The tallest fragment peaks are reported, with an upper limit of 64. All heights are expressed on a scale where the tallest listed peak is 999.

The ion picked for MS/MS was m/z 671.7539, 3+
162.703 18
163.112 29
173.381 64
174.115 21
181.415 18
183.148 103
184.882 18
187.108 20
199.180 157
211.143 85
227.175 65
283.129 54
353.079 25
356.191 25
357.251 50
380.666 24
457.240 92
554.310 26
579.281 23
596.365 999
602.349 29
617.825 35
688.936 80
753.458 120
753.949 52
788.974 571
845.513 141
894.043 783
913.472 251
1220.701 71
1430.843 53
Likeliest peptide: LIPLAESGRPLVSLPLPLK, good, 90%
Modifications: none
Chemical formula: C95H165N23O24
Calculated monoisotopic mass: 2012.2398 Da
Precursor error: +0.0 ppm
Share of listed intensity explained: 77%
Backbone bonds with an ion: 6 of 18
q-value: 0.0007
Protein's organism: Ferrimicrobium acidiphilum
Measured neutral mass: 2012.240 Da
Annotated peaks:
357.251 → y3 +PLK
688.936 → y13(2+)
753.458 → y14(2+) +E
788.974 → y15(2+) +A
845.513 → y16(2+) +L
894.043 → y17(2+) +P
596.365 → y17(3+)
227.175 → b2 +LI
199.180 → a2
183.148 → internal IP-CO
187.108 → internal VS
211.143 → internal IP

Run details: The specimen is from Ferrimicrobium acidiphilum DSM 19497. Sample conditions: strain: DSM 19497; material: cells. Enzymatic digestion was performed using trypsin. Spectra were acquired by HCD fragmentation; the instrument was Orbitrap Fusion.